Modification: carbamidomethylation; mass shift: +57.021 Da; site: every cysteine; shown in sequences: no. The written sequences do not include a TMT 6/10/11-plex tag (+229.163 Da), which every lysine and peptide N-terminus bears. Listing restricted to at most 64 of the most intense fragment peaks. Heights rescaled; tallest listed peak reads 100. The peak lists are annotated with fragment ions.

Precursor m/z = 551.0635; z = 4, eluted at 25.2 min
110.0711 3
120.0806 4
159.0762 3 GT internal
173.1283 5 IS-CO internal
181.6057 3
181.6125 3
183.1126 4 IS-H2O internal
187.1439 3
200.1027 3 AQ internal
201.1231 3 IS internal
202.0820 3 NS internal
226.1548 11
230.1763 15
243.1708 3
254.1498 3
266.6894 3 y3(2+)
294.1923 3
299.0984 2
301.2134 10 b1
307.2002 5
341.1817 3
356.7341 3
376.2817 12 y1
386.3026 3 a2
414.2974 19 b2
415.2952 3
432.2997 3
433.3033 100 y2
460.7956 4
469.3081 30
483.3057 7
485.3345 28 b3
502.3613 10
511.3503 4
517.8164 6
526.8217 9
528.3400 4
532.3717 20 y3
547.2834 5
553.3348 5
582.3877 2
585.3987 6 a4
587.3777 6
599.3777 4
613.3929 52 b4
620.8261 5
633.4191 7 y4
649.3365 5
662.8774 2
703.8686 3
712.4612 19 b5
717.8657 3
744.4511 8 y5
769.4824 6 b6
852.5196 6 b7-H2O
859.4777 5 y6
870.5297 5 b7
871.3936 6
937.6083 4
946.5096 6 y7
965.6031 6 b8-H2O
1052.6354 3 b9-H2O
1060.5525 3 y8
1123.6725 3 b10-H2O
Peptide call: AIAQVGTISANSDE[-18.0106]TVGK (prob. 0.35) or AIAQVGTISANSD[-18.0106]ETVGK (prob. 0.25) or AIAQVGTISANS[-18.0106]DETVGK (prob. 0.10) or AIAQVGTIS[-18.0106]ANSDETVGK (prob. 0.10) or none of these (prob. 0.20)
Precursor neutral mass: 2200.225 Da

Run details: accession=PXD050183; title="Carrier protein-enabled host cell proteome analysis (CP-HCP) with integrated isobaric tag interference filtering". Sample organism: Escherichia coli. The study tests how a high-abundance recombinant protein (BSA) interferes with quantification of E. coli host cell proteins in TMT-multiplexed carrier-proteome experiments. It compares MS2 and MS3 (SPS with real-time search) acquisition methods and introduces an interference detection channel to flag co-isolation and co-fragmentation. Digestion enzyme: trypsin. Fragmentation: HCD; instrument: Orbitrap Fusion.